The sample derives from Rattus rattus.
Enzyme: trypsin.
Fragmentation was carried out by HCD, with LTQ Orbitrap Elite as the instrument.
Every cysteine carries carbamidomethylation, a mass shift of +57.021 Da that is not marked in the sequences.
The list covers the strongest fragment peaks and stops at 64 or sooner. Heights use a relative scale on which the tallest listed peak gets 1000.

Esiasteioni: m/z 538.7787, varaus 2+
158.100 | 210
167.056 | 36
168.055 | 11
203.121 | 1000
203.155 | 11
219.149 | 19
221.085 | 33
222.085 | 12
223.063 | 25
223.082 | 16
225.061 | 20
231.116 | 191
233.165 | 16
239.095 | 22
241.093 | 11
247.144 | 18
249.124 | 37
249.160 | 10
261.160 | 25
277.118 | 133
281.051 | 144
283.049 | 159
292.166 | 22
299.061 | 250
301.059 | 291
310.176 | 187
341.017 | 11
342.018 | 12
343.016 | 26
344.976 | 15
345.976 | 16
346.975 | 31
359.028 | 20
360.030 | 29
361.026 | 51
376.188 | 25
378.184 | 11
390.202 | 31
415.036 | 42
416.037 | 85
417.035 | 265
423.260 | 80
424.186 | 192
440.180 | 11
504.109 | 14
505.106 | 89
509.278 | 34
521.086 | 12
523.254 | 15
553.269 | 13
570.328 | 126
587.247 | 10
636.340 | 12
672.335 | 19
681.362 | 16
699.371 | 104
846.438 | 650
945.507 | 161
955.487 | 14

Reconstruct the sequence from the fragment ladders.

Converting the precursor at m/z 538.7787 (2+) to neutral mass gives 1075.543 Da.

y ladder (C-terminus first), start = water + proton (19.018):
y2 310.176: +291.158 = a gap consistent with K + Y
y3 423.260: +113.084 = L/I
y4 570.328: +147.068 = F
y5 699.371: +129.043 = E
y6 846.438: +147.067 = F
y7 945.507: +99.069 = V
Step from the last y ion to MH+: 131.04 = M

The b ladder begins at 1.007 (a proton) and is read from the N-terminus:
b2 231.116: +230.109 = a gap consistent with E + T, or M + V
b3 378.184: +147.068 = F

Partial sequence: MVFEFL{291.158}. Each L may be isoleucine.

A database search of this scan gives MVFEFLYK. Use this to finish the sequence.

YK accounts for the 291.158 gap (calc. 291.158).
Calculated mass 1075.541 Da; observed 1075.543 Da.

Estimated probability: 99%
What each peak is:
y2: 310.18
y3: 423.26
y4: 570.33
y5: 699.37
y6: 846.44
y7: 945.51
b2: 231.12
b3: 378.18
y2-H2O: 292.17
y5-H2O: 681.36
a2: 203.12
internal-VF-CO: 219.15
internal-FL-CO: 233.17
internal-VF: 247.14
internal-FE-CO: 249.12
internal-FL: 261.16
internal-FE: 277.12
internal-VFE: 376.19
internal-EFL: 390.20
internal-FEF: 424.19
internal-VFEF: 523.25
internal-EFLY: 553.27